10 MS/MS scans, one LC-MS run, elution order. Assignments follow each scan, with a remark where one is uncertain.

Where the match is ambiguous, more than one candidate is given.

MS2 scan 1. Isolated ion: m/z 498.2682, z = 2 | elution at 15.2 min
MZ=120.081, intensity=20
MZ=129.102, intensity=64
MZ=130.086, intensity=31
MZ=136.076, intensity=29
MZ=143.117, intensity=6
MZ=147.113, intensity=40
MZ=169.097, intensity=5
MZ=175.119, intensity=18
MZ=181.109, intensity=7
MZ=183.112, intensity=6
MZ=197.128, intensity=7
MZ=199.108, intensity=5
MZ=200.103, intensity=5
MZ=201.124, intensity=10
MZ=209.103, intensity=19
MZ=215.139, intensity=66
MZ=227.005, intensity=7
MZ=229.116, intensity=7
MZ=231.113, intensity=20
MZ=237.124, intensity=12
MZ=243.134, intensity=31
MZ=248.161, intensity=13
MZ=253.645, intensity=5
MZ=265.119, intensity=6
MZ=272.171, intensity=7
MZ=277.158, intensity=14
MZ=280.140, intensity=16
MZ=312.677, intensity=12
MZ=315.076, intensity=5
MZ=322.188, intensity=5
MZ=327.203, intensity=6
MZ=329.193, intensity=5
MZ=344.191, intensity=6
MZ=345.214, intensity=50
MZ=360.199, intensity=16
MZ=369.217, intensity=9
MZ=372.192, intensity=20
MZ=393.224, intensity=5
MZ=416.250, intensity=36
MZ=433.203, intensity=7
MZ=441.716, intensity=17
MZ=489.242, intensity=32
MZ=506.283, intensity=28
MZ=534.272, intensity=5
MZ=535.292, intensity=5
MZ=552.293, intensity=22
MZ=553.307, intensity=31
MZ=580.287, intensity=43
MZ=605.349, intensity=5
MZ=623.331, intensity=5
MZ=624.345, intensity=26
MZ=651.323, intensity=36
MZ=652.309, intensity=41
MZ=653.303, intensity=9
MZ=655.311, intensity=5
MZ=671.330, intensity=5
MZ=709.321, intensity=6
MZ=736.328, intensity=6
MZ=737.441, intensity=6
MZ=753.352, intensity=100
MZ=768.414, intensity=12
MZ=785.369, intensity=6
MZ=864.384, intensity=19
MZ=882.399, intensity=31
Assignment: [-18.0106]-EFLAHAPTK
How sure: 0.75
Peak identities: y1-H2O (129.10); y3 (345.21); b5 (580.29); y1 (147.11); b6 (651.32); y4 (416.25); y1-NH3 (130.09); y5 (553.31); y6 (624.35); a5 (552.29); immonium F (120.08); b3 (372.19); a2 (231.11); AHA internal (280.14); y5++ (277.16); y2 (248.16); y6++ (312.68); y7++ (369.22); y3-H2O (327.20); a6 (623.33); LAH internal (322.19); LAHA internal (393.22)

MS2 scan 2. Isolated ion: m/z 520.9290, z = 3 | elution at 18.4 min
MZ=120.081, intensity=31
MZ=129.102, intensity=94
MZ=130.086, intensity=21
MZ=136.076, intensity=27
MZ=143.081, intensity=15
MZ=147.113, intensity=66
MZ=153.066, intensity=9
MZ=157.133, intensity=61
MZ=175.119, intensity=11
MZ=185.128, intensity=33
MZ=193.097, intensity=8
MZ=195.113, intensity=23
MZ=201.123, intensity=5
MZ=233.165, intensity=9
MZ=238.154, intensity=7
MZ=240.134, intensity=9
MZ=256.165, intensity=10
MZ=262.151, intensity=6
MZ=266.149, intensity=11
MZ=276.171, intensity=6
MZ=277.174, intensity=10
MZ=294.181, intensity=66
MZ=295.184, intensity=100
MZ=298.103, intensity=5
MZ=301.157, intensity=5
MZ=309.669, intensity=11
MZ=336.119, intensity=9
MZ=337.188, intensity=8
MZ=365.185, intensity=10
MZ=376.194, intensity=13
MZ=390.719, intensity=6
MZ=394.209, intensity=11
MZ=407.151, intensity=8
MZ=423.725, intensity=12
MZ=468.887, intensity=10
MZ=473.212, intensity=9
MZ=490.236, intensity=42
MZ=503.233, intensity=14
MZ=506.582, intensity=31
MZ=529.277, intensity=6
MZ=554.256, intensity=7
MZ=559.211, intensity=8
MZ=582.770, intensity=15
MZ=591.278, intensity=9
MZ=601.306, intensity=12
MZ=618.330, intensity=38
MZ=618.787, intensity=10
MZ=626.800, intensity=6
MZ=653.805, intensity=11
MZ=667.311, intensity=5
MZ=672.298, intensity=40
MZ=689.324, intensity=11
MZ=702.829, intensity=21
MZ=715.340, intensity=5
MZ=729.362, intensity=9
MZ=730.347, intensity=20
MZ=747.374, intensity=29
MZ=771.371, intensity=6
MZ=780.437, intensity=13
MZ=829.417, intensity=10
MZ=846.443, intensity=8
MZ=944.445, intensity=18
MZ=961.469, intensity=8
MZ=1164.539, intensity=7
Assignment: no peptide assigned

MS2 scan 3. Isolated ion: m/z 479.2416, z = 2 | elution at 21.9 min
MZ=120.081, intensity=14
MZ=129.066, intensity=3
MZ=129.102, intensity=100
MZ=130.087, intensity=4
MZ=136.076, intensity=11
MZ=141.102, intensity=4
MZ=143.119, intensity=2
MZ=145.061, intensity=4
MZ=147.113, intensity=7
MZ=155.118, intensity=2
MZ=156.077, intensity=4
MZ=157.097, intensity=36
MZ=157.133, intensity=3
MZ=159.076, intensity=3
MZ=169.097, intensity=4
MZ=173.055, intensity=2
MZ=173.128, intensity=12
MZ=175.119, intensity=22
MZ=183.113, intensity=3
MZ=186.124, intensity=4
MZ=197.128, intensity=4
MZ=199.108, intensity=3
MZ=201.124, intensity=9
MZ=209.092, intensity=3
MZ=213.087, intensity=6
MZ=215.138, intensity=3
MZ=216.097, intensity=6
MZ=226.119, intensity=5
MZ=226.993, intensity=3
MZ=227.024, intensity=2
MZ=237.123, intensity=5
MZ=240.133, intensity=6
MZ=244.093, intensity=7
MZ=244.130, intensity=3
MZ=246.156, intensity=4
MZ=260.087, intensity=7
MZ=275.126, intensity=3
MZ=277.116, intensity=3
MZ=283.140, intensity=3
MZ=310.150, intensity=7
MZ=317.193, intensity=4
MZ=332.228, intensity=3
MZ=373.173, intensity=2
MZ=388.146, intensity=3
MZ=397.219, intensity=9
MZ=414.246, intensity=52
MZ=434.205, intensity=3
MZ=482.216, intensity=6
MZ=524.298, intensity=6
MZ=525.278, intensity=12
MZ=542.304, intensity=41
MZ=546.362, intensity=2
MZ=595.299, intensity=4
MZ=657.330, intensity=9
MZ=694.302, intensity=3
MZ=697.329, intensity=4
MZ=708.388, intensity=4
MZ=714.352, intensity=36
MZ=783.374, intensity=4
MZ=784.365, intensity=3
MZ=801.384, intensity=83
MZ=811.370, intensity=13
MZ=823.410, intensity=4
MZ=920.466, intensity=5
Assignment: [+43.0058]-LSGDQPAAR
How sure: 0.90
Modified residues: carbamylation on the N-terminus; Calculated mass: 956.4676 Da; Intensity explained: 72%; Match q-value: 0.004
Peak identities: a1 (129.10); y8 (801.38); y4 (414.25); y5 (542.30); y7 (714.35); b1 (157.10); y1 (175.12); y5-NH3 (525.28); y6 (657.33); y4-NH3 (397.22); SGD internal (260.09); DQ internal (244.09); DQ-CO internal (216.10); PAA internal (240.13); b2-H2O (226.12); y2 (246.16); y7-NH3 (697.33); PA-CO internal (141.10); PA internal (169.10); SG internal (145.06); y3 (317.19); SGDQ internal (388.15); b3-H2O (283.14); y8-NH3 (784.37); b2 (244.13); GD internal (173.06)

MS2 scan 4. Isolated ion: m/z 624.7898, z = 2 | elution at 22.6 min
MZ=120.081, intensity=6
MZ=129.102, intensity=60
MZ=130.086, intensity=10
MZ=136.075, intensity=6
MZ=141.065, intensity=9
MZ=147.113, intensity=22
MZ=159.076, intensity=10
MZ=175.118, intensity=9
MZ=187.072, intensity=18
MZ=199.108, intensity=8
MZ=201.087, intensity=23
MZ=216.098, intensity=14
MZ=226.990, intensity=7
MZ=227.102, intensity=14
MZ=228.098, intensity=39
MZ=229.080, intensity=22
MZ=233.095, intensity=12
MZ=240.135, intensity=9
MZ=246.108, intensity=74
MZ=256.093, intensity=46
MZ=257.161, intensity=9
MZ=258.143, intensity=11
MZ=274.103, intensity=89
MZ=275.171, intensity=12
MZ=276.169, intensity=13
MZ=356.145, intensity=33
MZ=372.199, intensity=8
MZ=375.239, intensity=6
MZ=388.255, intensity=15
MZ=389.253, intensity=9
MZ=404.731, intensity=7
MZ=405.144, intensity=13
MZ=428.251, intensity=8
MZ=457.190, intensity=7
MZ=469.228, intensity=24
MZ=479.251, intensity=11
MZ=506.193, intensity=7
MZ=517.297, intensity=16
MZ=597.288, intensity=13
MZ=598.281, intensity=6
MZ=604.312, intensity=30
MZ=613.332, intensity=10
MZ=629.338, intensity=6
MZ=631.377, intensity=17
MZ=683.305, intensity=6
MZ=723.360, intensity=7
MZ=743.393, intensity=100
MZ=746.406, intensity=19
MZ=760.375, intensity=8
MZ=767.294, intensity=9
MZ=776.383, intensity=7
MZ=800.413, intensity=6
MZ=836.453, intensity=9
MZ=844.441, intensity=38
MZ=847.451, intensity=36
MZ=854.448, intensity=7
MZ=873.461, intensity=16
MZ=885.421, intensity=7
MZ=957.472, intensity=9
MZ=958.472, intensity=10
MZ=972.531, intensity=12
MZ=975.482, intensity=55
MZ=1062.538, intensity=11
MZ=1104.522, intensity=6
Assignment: [+57.0215]-SEMTPEELQK
How sure: 0.85
Modified residues: carbamidomethylation on the N-terminus; Calculated mass: 1247.5704 Da; Intensity explained: 61%; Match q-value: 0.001
Peak identities: y6 (743.39); b2 (274.10); a2 (246.11); y1-H2O (129.10); y8 (975.48); b2-H2O (256.09); y7 (844.44); PEE internal (356.15); PEEL internal (469.23); y1 (147.11); y4 (517.30); y3 (388.26); PE internal (227.10); PEELQ internal (597.29); b3 (405.14); y2 (275.17); MT internal (233.10); y2-NH3 (258.14); y8-H2O M+1 (958.47); y1-NH3 (130.09); y8-H2O (957.47); y2-H2O (257.16); y6++ (372.20); TP internal (199.11); TPEE internal (457.19); b4 (506.19); y9 (1104.52)

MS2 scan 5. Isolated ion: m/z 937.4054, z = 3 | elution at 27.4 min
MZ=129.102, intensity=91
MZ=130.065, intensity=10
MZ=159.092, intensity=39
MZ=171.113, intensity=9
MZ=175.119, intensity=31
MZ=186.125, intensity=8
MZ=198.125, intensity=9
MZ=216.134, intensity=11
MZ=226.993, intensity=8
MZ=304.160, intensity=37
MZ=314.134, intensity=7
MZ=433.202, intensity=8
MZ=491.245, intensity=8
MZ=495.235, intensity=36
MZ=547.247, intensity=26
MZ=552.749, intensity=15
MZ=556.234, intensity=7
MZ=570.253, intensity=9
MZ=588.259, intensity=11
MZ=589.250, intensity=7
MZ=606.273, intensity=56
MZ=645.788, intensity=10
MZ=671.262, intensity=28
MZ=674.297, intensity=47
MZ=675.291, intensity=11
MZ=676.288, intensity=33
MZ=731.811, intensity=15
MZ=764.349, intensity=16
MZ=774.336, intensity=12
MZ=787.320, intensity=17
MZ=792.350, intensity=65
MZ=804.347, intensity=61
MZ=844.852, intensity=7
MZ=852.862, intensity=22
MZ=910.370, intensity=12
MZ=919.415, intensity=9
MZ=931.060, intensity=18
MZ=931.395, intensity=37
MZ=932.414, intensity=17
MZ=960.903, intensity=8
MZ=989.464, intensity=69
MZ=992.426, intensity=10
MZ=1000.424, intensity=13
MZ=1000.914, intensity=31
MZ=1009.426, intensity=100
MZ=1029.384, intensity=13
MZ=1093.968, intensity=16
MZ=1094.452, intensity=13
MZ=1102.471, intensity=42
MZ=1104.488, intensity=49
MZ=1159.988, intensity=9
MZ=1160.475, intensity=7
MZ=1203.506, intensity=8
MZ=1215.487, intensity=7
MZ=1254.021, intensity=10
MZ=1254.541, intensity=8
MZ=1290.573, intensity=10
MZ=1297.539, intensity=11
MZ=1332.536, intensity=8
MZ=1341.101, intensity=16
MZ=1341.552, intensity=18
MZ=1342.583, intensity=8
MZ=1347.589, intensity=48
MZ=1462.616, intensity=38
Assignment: KSSTSDWPTDNQDGWDGKQENEER via the M+1 peak
How sure: 0.99
Modified residues: none; Calculated mass: 2808.1859 Da; Intensity explained: 81%; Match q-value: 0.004
Peak identities: y17++ (1009.43); y8 (989.46); b7 (792.35); y6 (804.35); b6 (606.27); y9 (1104.49); b12 (1347.59); b12++ (674.30); y18++ (1102.47); immonium W (159.09); b13 (1462.62); p-NH3+++ (931.40); y2 (304.16); y8++ (495.24); y5 (676.29); y17-NH3++ (1000.91); y1 (175.12); PTDNQD internal (671.26); y4 (547.25); y14++ (852.86); p-H2O+++ (931.06); y6-NH3 (787.32); y18-NH3++ (1093.97); y9++ (552.75); b13++ (731.81); y17-H2O++ (1000.42); b7-H2O (774.34); y15++ (910.37); b6-H2O (588.26); y22++ (1297.54); b2 (216.13); y10 (1290.57); y21++ (1254.02); y10++ (645.79); b2-H2O (198.13); y19++ (1159.99); b5 (491.25); y3 (433.20); y16++ (960.90); y23-NH3++ (1332.54); y20++ (1203.51); GK internal (186.13); PTD internal (314.13); b6-NH3 (589.25); b15-NH3++ (844.85); PTDNQ internal (556.23)

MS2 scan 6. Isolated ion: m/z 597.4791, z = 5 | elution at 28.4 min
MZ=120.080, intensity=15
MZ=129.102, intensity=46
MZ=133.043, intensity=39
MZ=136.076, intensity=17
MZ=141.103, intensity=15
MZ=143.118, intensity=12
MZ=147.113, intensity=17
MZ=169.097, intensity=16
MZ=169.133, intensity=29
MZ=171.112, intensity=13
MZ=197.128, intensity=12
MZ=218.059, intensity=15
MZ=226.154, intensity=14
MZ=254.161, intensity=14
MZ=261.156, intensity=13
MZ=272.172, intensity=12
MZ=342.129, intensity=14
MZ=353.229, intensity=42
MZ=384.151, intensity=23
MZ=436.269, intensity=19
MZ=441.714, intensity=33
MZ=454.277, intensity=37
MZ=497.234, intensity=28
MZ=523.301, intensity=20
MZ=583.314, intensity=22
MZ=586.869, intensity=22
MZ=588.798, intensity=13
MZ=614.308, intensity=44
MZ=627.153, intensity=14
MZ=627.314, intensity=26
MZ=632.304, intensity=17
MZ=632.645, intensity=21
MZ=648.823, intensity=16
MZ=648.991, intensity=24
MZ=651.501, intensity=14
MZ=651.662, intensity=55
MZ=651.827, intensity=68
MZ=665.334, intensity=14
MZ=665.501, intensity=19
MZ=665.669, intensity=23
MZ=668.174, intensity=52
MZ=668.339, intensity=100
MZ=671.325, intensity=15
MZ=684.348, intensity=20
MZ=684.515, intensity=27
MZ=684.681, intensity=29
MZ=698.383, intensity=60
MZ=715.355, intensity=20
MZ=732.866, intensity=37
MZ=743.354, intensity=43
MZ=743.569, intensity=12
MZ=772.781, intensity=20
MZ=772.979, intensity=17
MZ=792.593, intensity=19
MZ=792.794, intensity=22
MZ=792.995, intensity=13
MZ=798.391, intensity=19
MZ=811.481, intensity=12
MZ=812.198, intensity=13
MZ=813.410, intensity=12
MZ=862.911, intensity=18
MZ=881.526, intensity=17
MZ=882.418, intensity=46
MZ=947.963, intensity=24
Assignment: RPVTC[+57.0215]EQGC[+57.0215]GLEMPKDELPNHNC[+57.0215]IK via the M+1 peak
How sure: 0.98
Modified residues: carbamidomethylation on C5, carbamidomethylation on C9 and carbamidomethylation on C23; Calculated mass: 2981.3616 Da; Intensity explained: 34%; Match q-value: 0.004
Peak identities: y1-H2O (129.10); y7 (882.42); b5 (614.31); b6 (743.35); b3 (353.23); immonium C(cam) (133.04); y12++ (732.87); b4 (454.28); y7++ (441.71); y16++ (947.96); y11++ (684.35); a6 (715.36); y13++ (798.39); b4-H2O (436.27); y14++ (862.91); y1 (147.11); y16+++ (632.30); y5 (671.33); b2 (254.16)

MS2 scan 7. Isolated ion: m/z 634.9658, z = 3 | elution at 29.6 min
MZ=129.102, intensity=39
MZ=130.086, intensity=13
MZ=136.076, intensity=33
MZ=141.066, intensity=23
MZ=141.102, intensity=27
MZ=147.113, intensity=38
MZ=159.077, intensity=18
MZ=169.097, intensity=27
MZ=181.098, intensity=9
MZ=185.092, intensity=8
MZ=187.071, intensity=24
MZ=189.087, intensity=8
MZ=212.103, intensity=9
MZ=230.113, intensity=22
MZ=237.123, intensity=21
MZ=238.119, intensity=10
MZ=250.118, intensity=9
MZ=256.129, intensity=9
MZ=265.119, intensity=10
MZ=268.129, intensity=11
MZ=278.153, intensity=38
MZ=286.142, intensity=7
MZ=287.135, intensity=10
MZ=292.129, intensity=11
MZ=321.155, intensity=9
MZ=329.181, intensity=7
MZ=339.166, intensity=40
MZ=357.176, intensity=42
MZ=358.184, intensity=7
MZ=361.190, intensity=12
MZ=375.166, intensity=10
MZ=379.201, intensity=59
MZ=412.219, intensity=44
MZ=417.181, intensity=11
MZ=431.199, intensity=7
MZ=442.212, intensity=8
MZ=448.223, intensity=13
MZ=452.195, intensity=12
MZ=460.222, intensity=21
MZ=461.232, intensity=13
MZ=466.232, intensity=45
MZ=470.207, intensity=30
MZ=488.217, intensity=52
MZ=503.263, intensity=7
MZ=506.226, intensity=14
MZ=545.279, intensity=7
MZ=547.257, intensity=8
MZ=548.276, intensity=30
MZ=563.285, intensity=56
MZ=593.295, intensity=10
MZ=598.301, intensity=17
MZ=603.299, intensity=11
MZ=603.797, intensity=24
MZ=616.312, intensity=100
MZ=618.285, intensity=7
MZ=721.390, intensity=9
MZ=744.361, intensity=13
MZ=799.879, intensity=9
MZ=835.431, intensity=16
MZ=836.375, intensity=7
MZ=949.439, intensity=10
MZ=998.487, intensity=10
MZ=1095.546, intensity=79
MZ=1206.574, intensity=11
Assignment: ADTQTYQPYNKDW[+31.9898]IK
How sure: 0.85
Modified residues: dioxidation on W13; Calculated mass: 1901.8796 Da; Intensity explained: 31%; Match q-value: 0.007
Peak identities: y8 (1095.55); y1-H2O (129.10); y1 (147.11); immonium Y (136.08); y8++ (548.28); y9-NH3++ (603.80); b2 (187.07); a2 (159.08); y6 (835.43); y11++ (744.36); y1-NH3 (130.09); y9-NH3 (1206.57); y9-H2O++ (603.30); PYN internal (375.17); y4 (593.30); y7 (998.49); y12-NH3++ (799.88); y5 (721.39); PYNKD internal (618.29); PYNK internal (503.26)

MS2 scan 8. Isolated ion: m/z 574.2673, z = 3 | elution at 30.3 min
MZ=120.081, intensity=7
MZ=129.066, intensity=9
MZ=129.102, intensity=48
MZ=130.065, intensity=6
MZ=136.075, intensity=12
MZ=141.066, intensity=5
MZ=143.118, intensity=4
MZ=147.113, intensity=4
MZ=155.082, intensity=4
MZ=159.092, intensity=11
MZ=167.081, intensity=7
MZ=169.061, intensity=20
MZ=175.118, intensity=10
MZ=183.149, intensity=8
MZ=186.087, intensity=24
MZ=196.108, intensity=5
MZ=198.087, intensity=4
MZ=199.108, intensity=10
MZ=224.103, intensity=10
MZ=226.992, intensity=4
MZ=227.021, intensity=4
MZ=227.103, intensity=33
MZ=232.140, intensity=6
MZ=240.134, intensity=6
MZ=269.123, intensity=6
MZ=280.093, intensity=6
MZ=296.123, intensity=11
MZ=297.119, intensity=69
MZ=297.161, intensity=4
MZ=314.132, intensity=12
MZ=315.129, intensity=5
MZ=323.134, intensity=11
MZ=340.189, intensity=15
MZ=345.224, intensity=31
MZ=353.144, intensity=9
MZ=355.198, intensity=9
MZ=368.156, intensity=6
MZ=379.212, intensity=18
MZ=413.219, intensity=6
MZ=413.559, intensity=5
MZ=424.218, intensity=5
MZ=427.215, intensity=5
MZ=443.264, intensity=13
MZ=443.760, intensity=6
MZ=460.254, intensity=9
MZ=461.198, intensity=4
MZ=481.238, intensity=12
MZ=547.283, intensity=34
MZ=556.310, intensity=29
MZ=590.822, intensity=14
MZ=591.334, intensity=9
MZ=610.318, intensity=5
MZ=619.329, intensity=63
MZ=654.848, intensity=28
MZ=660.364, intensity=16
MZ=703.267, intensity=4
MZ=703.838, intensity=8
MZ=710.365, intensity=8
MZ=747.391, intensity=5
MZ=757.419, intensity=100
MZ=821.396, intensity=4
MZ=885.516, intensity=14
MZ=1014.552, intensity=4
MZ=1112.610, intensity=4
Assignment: EGQAGS[+79.9663]PEKPLSDLGR
How sure: 0.99
Modified residues: phosphorylation on S6; Calculated mass: 1719.7829 Da; Intensity explained: 66%; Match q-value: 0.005
Peak identities: y7 (757.42); b3-H2O (297.12); y12-H3PO4++ (619.33); y5 (547.28); PE internal (227.10); y3 (345.22); y10++ (556.31); y13-H3PO4++ (654.85); GQ internal (186.09); b2-H2O (169.06); y7++ (379.21); y6 (660.36); y11-H3PO4++ (590.82); y8 (885.52); y8++ (443.26); PE-CO internal (199.11); y1 (175.12); AG internal (129.07); PEK internal (355.20); y4 (460.25); y13++ (703.84); b4-H2O (368.16); y2 (232.14); b3 (315.13); y15-H3PO4++ (747.39); y9 (1014.55)

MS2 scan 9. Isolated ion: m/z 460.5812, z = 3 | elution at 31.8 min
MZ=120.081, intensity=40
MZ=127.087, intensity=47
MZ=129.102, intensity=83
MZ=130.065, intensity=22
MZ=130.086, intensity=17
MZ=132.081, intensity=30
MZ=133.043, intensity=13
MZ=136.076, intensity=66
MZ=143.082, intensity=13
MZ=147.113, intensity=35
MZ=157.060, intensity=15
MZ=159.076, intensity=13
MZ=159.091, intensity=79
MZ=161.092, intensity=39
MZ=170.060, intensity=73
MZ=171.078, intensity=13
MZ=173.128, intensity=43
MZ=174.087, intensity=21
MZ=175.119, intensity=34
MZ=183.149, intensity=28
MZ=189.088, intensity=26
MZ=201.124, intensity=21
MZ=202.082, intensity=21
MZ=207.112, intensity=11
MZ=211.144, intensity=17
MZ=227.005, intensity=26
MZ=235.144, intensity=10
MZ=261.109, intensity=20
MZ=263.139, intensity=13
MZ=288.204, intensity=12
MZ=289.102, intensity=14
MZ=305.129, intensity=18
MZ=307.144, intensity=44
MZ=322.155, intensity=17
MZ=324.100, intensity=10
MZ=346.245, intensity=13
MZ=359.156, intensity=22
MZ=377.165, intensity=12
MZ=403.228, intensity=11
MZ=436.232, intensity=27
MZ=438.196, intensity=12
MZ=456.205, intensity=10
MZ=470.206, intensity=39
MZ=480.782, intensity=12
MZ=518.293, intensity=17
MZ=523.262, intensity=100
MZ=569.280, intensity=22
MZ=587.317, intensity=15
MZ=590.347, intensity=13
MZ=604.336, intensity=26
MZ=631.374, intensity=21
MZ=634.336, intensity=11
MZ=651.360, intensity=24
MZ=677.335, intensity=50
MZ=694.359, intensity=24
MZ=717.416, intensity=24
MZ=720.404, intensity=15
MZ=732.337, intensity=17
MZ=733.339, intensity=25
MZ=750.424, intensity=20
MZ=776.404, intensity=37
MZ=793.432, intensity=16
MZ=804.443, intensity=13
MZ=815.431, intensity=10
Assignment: TSTSPIVK[+43.0058]SFNR
How sure: 0.90
Modified residues: carbamylation on K8; Calculated mass: 1378.7205 Da; Intensity explained: 28%; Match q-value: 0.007
Peak identities: y4 (523.26); y5-NH3 (677.34); immonium F (120.08); a2 (161.09); y6-NH3 (776.40); y1 (175.12); y3 (436.23); b2 (189.09); y5 (694.36); b4-H2O (359.16); y6 (793.43); y10-H2O++ (587.32); b2-H2O (171.08); b4 (377.17); b5-H2O (456.21)

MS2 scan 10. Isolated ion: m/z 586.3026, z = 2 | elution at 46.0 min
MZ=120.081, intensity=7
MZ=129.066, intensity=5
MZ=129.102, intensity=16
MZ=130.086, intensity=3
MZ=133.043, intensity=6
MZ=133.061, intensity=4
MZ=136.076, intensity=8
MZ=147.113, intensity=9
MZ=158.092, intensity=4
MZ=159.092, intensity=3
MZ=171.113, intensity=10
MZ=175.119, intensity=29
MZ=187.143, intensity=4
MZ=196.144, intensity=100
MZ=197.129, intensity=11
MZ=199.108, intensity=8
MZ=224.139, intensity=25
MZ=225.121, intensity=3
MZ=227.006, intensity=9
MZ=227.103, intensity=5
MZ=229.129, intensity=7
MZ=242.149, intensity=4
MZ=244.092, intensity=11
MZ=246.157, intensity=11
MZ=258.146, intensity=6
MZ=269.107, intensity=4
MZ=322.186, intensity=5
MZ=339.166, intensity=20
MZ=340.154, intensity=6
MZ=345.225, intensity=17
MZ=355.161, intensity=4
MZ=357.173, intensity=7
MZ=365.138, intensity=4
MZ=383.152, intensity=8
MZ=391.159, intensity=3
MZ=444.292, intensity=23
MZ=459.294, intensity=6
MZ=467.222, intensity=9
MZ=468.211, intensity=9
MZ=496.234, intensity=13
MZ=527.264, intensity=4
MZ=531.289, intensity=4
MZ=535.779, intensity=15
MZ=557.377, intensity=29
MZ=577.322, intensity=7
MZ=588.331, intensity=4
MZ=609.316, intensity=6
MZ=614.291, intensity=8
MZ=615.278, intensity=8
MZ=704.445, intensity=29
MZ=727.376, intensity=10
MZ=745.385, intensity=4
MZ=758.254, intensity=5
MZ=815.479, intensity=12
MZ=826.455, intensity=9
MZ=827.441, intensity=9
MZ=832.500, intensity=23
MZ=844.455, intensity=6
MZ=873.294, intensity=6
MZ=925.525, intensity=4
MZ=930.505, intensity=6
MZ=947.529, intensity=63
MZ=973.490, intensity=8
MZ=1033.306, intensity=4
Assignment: TPEQQEALQK
How sure: 0.90
Modified residues: none; Calculated mass: 1170.5881 Da; Intensity explained: 13%; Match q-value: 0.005
Peak identities: y1-H2O (129.10); y9++ (535.78); a2 (171.11); y1 (147.11); y8 (973.49); b2 (199.11); y7 (844.46); y4 (459.29); y2-NH3 (258.15); y9-NH3++ (527.26); y5 (588.33); y1-NH3 (130.09)

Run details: Source organism: Homo sapiens. Digestion enzyme: trypsin. The peptide ions were fragmented by HCD; the mass spectrometer was Orbitrap Exploris 480.